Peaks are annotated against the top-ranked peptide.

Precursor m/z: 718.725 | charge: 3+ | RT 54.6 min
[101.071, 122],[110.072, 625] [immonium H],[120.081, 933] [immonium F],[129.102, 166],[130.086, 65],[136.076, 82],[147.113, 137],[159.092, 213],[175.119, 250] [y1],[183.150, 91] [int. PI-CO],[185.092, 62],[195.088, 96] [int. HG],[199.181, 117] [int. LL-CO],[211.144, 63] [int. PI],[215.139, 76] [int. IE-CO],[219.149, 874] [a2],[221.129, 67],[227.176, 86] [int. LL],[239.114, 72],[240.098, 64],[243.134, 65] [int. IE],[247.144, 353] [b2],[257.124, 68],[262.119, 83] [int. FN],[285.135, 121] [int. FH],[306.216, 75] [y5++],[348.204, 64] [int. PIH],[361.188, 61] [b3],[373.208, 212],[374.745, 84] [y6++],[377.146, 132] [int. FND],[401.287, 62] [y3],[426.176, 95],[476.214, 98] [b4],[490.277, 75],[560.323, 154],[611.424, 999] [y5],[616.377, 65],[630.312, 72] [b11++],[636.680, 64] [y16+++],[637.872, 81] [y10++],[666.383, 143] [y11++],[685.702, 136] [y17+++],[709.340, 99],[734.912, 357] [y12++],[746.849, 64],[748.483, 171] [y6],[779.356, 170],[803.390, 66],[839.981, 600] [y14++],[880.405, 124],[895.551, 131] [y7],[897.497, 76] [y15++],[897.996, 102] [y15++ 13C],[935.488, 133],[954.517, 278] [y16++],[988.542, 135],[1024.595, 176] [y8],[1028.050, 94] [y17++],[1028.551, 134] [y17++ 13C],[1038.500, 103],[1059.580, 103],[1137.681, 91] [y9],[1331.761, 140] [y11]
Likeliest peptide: VFNDPIHGHIEFHPLLIR
Match probability: 0.99
Molecular formula: C102H152N28O24 | Theoretical neutral mass: 2153.1534 Da | Backbone bonds with an ion: 14 of 17 | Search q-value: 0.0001 | Source protein: Deoxynucleoside triphosphate triphosphohydrolase SAMHD1 (Samhd1, Q60710) | Location: 149-166 | Protein's organism: Mus musculus | Precursor neutral mass: 2153.153 Da | Stretches of unproven order: P5-I6, P14-L15

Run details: The sample derives from Mus musculus. The study maps proteins near the Toxoplasma gondii parasitophorous vacuole membrane in infected mouse bone marrow-derived dendritic cells primed in different ways (unprimed, Pam3CSK4, IFN gamma, IFN gamma plus Pam3CSK4). Vacuole membrane regions or GBP2-positive vacuole regions were photo-biotinylated by AutoSTOMP, enriched and identified by label-free proteomics. Only one run is deposited here. Conditions of this sample: strain: T. gondii ME49 expressing GFP and luciferase; material: bone marrow-derived dendritic cells; treatment: Toxoplasma gondii infection; time: 2 h post-infection. The protein sample was treated with trypsin for digestion. The mass spectrometer used was Q Exactive HF, with HCD as the fragmentation method.